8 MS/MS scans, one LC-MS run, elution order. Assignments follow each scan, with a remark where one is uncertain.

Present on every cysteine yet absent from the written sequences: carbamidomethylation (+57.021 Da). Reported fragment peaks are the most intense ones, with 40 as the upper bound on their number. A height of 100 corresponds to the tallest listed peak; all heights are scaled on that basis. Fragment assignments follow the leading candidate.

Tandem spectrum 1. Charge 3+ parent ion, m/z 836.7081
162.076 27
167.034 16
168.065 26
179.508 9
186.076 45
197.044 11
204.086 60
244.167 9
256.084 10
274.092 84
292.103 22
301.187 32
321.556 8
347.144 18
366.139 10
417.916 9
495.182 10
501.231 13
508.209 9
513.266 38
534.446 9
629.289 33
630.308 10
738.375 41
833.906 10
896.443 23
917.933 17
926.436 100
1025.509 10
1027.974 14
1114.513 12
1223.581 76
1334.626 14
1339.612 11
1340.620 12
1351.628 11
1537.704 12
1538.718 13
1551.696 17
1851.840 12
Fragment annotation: 244.167 y2 +PK | 301.187 y3 +G | 513.266 y5 +PD | 738.375 y7 +PQ | 896.443 y9 +SA | 1025.509 y10 +E | 1223.581 y12 +PT | 1351.628 y13 +Q | 1537.704 y15 +GE | 501.231 b5 | 629.289 b6 +Q | 1114.513 b11 | 1339.612 b13 +PQ | 1551.696 b15 +PD | 1334.626 y13-NH3 | 168.065 HexNAc-2H2O oxonium | 186.076 HexNAc-H2O oxonium | 204.086 HexNAc oxonium | 274.092 NeuAc-H2O oxonium | 292.103 NeuAc oxonium | 366.139 HexHexNAc oxonium | 926.436 Y0++ | 1027.974 Y1++ | 1851.840 Y0 | 1340.620 b13 isotope | 1538.718 y15 isotope
Best match: ADKGEQPTESAPQPDGPK + O-linked sugar of composition HexNAc1Hex1NeuAc1 (+656.228 Da) (site open), probability 90%

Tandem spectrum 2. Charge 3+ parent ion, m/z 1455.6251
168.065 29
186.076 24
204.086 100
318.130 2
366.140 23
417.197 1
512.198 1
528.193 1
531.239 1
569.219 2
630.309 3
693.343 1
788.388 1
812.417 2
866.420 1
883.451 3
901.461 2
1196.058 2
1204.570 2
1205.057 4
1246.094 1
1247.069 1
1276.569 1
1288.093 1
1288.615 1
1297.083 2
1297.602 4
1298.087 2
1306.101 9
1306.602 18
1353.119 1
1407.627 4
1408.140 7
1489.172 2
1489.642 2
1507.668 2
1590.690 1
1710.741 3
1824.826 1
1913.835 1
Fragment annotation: 693.343 y6 | 1507.668 y13 | 318.130 b3 +TSE | 417.197 b4 +V | 531.239 b5 +N | 630.309 b6 +V | 901.461 b9 +ASL | 1489.642 y13-H2O | 883.451 b9-H2O | 1913.835 b18-NH3 | 168.065 HexNAc-2H2O oxonium | 186.076 HexNAc-H2O oxonium | 204.086 HexNAc oxonium | 366.140 HexHexNAc oxonium | 512.198 HexHexNAcFuc oxonium | 528.193 Hex2HexNAc oxonium | 1204.570 Y0++ | 1306.101 Y1++ | 1306.602 Y1++ isotope
Best match: TSEVNVASLPSSYHNETNTETK with an N-glycan of about 1956 Da, composition not settled, taking the precursor as the M+1 isotope peak, probability 90%

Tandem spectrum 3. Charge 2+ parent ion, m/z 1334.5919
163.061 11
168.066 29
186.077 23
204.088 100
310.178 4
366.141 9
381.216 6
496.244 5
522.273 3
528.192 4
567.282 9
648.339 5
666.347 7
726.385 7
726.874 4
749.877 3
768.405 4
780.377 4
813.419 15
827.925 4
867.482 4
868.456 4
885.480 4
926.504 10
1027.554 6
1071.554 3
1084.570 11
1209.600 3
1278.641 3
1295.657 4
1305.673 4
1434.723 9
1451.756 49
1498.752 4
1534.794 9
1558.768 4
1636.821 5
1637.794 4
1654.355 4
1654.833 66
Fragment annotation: 310.178 y2 +YK | 381.216 y3 +A | 496.244 y4 +D | 567.282 y5 +A | 666.347 y6 +V | 813.419 y7 +F | 926.504 y8 +L | 1027.554 y9 +T | 1084.570 y10 +G | 648.339 y12++ +PN | 885.480 b9 | 1071.554 b11 +AD | 1278.641 y12-NH3 | 768.405 b8-H2O | 867.482 b9-H2O | 868.456 b9-NH3 | 168.066 HexNAc-2H2O oxonium | 186.077 HexNAc-H2O oxonium | 204.088 HexNAc oxonium | 366.141 HexHexNAc oxonium | 528.192 Hex2HexNAc oxonium | 726.385 Y0++ | 827.925 Y1++ | 1451.756 Y0 | 1654.833 Y1
Best match: VGPN(+1216.42)GTLFVADAYK, probability 90%
Calculated monoisotopic mass: 2667.1685 Da
Bonds covered: 10 of 13
Protein: Adipocyte plasma membrane-associated protein (LOC113937391, A0A6J2F7T1)
Order not shown by the fragments: V1-G2, P3-N4, Y13-K14

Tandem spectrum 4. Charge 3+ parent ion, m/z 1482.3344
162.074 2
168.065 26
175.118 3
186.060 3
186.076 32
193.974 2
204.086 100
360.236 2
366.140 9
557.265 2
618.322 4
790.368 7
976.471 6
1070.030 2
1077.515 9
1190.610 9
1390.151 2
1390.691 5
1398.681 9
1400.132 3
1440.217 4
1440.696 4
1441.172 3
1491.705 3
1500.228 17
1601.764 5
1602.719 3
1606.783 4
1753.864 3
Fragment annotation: 175.118 y1 +R | 360.236 y3 +GK | 618.322 y5 +EE | 790.368 y7 +GD | 976.471 y9 +SV | 1077.515 y10 +T | 1190.610 y11 +I | 1753.864 y16 | 1070.030 y20++ | 557.265 b5 | 1606.783 b15 | 168.065 HexNAc-2H2O oxonium | 186.076 HexNAc-H2O oxonium | 204.086 HexNAc oxonium | 366.140 HexHexNAc oxonium | 1398.681 Y0++ | 1500.228 Y1++ | 1601.764 Y2++
Best match: VTNNQTGQTVFSETVITSVGDEEGKR with an N-glycan of about 1648 Da, composition not settled, taking the precursor as the M+1 isotope peak, probability 90%

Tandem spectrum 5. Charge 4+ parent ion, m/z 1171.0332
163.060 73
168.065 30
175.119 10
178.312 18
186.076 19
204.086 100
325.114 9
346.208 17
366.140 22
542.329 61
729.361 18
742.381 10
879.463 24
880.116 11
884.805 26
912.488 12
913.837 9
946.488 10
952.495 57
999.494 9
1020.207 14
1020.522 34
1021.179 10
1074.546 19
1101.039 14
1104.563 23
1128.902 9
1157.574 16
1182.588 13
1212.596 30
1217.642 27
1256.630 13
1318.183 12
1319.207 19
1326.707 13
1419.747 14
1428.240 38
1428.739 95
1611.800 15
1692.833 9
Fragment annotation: 346.208 y3 +AQK | 542.329 y5 +PV | 729.361 b7 | 1104.563 b10 +IYV | 1217.642 b11 +L | 742.381 b13++ +HE | 999.494 b18++ | 168.065 HexNAc-2H2O oxonium | 186.076 HexNAc-H2O oxonium | 204.086 HexNAc oxonium | 366.140 HexHexNAc oxonium | 884.805 Y0+++ | 952.495 Y1+++ | 1020.207 Y2+++ | 1326.707 Y0++ | 1428.240 Y1++ | 1428.739 Y1++ isotope
Best match: GSALREDIYVLHENGTLEIPVAQK, glycosylated (about 2029 Da of glycan, composition uncertain), probability 90%

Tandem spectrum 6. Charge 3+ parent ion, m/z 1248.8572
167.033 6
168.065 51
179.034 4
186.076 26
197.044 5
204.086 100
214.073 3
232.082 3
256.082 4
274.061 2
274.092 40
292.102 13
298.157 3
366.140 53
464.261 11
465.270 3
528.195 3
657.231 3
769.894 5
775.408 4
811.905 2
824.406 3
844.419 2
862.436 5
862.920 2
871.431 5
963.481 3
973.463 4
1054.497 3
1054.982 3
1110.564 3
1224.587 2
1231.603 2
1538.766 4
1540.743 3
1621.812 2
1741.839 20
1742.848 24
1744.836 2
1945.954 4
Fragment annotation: 464.261 y4 | 775.408 y7 +PVD | 862.436 y8 +S | 963.481 y9 +T | 1110.564 y10 +F | 1224.587 y11 +N | 844.419 y8-H2O | 298.157 b2-NH3 | 168.065 HexNAc-2H2O oxonium | 186.076 HexNAc-H2O oxonium | 204.086 HexNAc oxonium | 274.092 NeuAc-H2O oxonium | 292.102 NeuAc oxonium | 366.140 HexHexNAc oxonium | 528.195 Hex2HexNAc oxonium | 657.231 HexHexNAcNeuAc oxonium | 769.894 Y0++ | 871.431 Y1++ | 1538.766 Y0 | 1741.839 Y1 | 1742.848 Y1 isotope
Best match: WKN(+2204.77)FTSPVDAAFR selected as M+1, probability 90%
Calculated monoisotopic mass: 3742.5402 Da
Bonds covered: 6 of 12
Protein: Hemopexin (HPX, A0A6J2C3G1)
Order not shown by the fragments: W1-K2, P7-D9, A10-R13

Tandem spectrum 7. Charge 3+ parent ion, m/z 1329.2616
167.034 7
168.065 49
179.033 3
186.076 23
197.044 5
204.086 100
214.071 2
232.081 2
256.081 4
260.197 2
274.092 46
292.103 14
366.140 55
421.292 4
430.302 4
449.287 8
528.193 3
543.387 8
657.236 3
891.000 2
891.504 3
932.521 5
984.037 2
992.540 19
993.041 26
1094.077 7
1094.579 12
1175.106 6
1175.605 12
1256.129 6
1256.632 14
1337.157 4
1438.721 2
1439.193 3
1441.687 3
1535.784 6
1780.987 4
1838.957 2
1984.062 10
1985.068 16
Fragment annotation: 260.197 y2 +IK | 430.302 y4 +GL | 543.387 y5 +I | 449.287 b4 | 421.292 a4 | 168.065 HexNAc-2H2O oxonium | 186.076 HexNAc-H2O oxonium | 204.086 HexNAc oxonium | 274.092 NeuAc-H2O oxonium | 292.103 NeuAc oxonium | 366.140 HexHexNAc oxonium | 528.193 Hex2HexNAc oxonium | 657.236 HexHexNAcNeuAc oxonium | 891.000 Y0++ | 992.540 Y1++ | 1094.077 Y2++ | 1175.106 Y3++ | 1256.129 Y4++ | 1337.157 Y5++ | 1780.987 Y0 | 1984.062 Y1 | 891.504 Y0++ isotope | 993.041 Y1++ isotope | 1094.579 Y2++ isotope | 1175.605 Y3++ isotope | 1256.632 Y4++ isotope | 1985.068 Y1 isotope
Best match: VVLHPN(+2204.77)YSNVDIGLIK, probability 90%
Calculated monoisotopic mass: 3984.7608 Da
Bonds covered: 4 of 15
Protein: Haptoglobin (LOC113935937, A0A6J2EZV6)
Order not shown by the fragments: V1-H4, P5-D11, G13-L14, I15-K16

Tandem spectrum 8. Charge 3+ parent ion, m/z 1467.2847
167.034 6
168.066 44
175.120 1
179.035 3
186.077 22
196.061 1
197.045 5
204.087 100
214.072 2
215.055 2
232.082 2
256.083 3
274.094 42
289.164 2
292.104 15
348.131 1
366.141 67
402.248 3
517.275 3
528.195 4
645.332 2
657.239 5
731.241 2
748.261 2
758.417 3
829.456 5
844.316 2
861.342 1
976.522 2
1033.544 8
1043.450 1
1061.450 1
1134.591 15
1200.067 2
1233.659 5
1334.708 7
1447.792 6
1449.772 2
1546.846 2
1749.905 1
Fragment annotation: no ion series assigned
Best match: unidentified

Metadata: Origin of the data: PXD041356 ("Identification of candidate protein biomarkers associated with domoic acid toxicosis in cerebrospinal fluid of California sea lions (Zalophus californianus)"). Source species: Zalophus californianus. Proteomics of cerebrospinal fluid from stranded California sea lions to find candidate biomarkers of domoic acid toxicosis. Animals were grouped as acute toxicosis (n=8), chronic toxicosis (n=19) or no toxicosis (n=13), with 40 post-mortem CSF samples analysed label-free. Sample conditions: material: cerebrospinal fluid; setting: stranded animals in rehabilitation, collected post-mortem. For digestion, trypsin was used. Acquired on Orbitrap Fusion Lumos.